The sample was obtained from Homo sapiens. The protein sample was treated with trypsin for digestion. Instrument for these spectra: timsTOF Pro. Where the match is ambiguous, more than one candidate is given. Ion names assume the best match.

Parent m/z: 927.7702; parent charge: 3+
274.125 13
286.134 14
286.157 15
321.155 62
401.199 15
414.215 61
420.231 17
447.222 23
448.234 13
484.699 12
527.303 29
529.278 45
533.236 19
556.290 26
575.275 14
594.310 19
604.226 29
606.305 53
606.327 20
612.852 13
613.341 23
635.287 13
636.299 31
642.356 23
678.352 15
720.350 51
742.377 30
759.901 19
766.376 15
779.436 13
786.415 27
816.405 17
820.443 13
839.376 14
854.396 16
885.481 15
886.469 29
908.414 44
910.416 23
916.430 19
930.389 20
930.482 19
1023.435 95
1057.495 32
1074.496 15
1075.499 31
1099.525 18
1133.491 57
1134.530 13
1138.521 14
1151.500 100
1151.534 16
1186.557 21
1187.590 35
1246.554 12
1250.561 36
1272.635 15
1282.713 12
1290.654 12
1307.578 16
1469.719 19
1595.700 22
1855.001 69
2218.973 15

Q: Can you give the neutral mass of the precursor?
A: 2780.289 Da; that is (m/z − 1.00728) times 3.

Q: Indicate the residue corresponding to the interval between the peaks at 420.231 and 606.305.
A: A difference of 186.074 is observed; it matches tryptophan (W), residue mass 186.079.

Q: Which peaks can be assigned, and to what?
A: 321.155 y2; 420.231 y3; 606.305 y4; 720.350 y5; 908.414 y7; 1023.435 y8; 1151.500 y9; 1250.561 y10; 1307.578 y11; 854.396 y15++; 286.157 b2; 414.215 b3; 527.303 b4; 742.377 b6; 916.430 b7; 1074.496 b9; 1187.590 b10; 1133.491 y9-H2O; 1057.495 b9-NH3; 556.290 internal-WQIQ

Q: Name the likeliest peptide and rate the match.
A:
1. VWQIQSC[Propionamide]SALTGEGVQDGMNWVC[Propionamide]K [0.99]

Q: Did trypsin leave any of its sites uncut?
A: It has none.